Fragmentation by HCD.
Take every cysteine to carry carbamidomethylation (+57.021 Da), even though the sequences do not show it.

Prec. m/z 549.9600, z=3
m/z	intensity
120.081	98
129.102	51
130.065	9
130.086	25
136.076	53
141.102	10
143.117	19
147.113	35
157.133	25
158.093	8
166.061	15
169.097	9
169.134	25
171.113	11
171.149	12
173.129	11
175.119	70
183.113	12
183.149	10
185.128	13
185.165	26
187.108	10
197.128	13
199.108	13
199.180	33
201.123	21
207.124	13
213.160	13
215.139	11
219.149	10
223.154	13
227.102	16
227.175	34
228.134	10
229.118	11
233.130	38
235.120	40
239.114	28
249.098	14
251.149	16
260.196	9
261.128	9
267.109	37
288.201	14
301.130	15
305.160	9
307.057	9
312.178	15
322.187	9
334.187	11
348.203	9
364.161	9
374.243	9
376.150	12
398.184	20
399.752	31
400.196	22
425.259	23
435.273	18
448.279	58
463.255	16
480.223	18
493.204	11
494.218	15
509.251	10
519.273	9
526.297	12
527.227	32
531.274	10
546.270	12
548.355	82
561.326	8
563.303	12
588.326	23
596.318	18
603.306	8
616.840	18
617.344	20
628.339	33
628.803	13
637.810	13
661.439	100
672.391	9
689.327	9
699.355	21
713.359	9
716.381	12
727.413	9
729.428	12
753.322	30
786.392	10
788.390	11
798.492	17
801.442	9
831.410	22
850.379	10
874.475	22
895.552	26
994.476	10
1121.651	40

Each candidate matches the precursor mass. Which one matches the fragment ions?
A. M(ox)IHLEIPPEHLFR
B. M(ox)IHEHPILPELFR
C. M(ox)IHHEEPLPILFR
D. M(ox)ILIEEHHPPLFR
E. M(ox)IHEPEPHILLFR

E
Matched b and y ions stand at 5 for A, 8 for B, 6 for C, 4 for D and 17 for E.

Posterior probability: 99%
What each peak is: 175.119 (y1), 322.187 (y2), 435.273 (y3), 548.355 (y4), 661.439 (y5), 798.492 (y6), 399.752 (y6++), 895.552 (y7), 448.279 (y7++), 1121.651 (y9), 561.326 (y9++), 463.255 (y11+++), 261.128 (b2), 398.184 (b3), 527.227 (b4), 753.322 (b6), 850.379 (b7), 494.218 (b8++), 158.093 (y1-NH3), 305.160 (y2-NH3), 616.840 (y10-H2O++), 197.128 (b2-CH4SO), 334.187 (b3-CH4SO), 689.327 (b6-CH4SO), 233.130 (a2), 348.203 (int PHI), 364.161 (int HEP), 374.243 (int LLF), 493.204 (int HEPE), 120.081 (F immonium), 617.344 (y10-H2O++ 13C)